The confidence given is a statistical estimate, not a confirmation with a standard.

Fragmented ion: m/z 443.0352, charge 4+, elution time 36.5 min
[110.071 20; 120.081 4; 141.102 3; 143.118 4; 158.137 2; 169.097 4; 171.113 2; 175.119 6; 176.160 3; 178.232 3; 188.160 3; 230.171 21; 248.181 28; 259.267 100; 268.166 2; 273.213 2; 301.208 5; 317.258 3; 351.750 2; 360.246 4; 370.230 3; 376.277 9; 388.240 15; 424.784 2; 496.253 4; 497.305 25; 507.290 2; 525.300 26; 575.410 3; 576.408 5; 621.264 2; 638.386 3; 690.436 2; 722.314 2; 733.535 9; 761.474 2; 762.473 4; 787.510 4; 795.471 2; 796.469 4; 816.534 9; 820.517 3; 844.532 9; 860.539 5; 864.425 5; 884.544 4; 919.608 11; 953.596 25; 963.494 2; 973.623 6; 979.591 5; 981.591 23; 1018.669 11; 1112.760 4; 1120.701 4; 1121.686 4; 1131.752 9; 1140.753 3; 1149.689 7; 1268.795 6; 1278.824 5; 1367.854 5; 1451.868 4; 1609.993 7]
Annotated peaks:
* 376.277 = y1 +K[TMT6plex]
* 733.535 = y2 +K[TMT6plex]
* 424.784 = y3^2+ +D
* 919.608 = y4 +A
* 1018.669 = y5 +V
* 1131.752 = y6 +L
* 301.208 = b1 +[TMT6plex]-A
* 388.240 = b2 +S
* 525.300 = b3 +H
* 638.386 = b4 +I
* 370.230 = b2-H2O
* 507.290 = b3-H2O
* 273.213 = a1
* 360.246 = a2
* 497.305 = a3
* 110.071 = imm H
* 230.171 = whole tag
Rank 1: [TMT6plex]-ASHILVADK[TMT6plex]K[TMT6plex] (0.99)
Calculated mass: 1768.1179 Da; Precursor mass error: -3.5 ppm; Backbone bonds with an ion: 9 of 9; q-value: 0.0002; From protein: Foldase protein PrsA (prsA, P24327); Observed mass: 1768.112 Da; Residues whose order the peaks leave open: none

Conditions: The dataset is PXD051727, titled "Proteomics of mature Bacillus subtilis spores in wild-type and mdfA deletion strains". The sample derives from Bacillus subtilis PY79. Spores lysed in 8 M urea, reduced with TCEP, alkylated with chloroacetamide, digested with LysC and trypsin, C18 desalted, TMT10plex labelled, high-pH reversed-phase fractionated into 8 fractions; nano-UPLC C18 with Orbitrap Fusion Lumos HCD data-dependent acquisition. Sample details: strain: PY79; material: mature spores; extract: high pH reversed-phase peptide fraction; fraction: 8. The protease here was trypsin.